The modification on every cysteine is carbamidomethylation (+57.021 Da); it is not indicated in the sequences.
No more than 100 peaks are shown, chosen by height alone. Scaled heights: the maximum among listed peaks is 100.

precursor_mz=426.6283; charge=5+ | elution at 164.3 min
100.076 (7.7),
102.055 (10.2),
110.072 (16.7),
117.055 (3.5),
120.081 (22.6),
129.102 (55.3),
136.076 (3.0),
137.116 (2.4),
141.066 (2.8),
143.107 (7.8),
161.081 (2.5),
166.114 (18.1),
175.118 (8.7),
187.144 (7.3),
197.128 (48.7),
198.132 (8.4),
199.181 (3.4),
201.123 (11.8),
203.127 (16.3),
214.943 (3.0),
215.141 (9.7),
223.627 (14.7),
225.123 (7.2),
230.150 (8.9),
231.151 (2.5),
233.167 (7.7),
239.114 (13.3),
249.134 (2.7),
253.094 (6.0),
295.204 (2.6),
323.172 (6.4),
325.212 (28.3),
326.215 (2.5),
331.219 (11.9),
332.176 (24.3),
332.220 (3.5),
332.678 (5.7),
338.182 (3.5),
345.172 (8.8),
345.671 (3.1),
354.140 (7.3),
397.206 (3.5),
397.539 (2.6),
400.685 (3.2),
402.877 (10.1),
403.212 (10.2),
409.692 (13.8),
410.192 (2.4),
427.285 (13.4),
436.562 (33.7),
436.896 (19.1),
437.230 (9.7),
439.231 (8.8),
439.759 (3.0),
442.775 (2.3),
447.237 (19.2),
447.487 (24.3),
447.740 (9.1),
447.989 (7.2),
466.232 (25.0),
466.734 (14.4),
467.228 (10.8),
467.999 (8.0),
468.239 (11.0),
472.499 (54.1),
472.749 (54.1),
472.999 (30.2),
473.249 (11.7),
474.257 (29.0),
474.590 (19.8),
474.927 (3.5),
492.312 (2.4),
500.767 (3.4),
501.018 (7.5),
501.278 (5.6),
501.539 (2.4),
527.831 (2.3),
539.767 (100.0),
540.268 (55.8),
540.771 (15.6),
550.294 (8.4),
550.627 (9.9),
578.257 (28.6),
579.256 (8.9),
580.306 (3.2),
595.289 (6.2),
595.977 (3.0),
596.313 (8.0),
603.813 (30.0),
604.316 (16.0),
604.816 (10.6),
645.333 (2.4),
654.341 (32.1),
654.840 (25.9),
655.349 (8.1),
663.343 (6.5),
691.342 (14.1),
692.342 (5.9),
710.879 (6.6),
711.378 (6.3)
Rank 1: ELTHDIITKFLENEDRR
Assignment confidence: very strong, 99%
Chemical formula: C92H149N27O31
Calculated monoisotopic mass: 2128.0913 Da
Mass error: +6.5 ppm
Taxon: Homo sapiens
Neutral mass: 2128.105 Da
Identified fragments: 102.055 = a1, 110.072 = imm. H, 120.081 = imm. F, 166.114 = y2++, 175.118 = y1, 215.141 = a2, 223.627 = y3++, 225.123 = b2-H2O, 230.150 = int(TK), 231.151 = int(TK) isotope, 239.114 = int(TH), 253.094 = int(HD), 331.219 = y2, 332.220 = y2 isotope, 345.172 = y5++, 345.671 = y5++ isotope, 354.140 = int(THD), 400.685 = y6-H2O++, 402.877 = y9+++, 403.212 = y9+++ isotope, 409.692 = y6++, 410.192 = y6++ isotope, 436.562 = y10+++, 436.896 = y10+++ isotope, 437.230 = y10+++ 2nd isotope, 466.232 = y7++, 466.734 = y7++ isotope, 467.228 = int(LTHD), 474.257 = y11+++, 474.590 = y11+++ isotope, 474.927 = y11+++ 2nd isotope, 539.767 = y8++, 540.268 = y8++ isotope, 540.771 = y8++ 2nd isotope, 550.294 = y13+++, 550.627 = y13+++ isotope, 578.257 = b5-H2O, 579.256 = b5-H2O isotope, 595.977 = y14+++, 603.813 = y9++, 604.316 = y9++ isotope, 604.816 = y9++ 2nd isotope, 645.333 = y10-H2O++, 654.341 = y10++, 654.840 = y10++ isotope, 691.342 = b6-H2O, 692.342 = b6-H2O isotope, 710.879 = y11++, 711.378 = y11++ isotope

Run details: Sample origin: Homo sapiens. These are HCD spectra.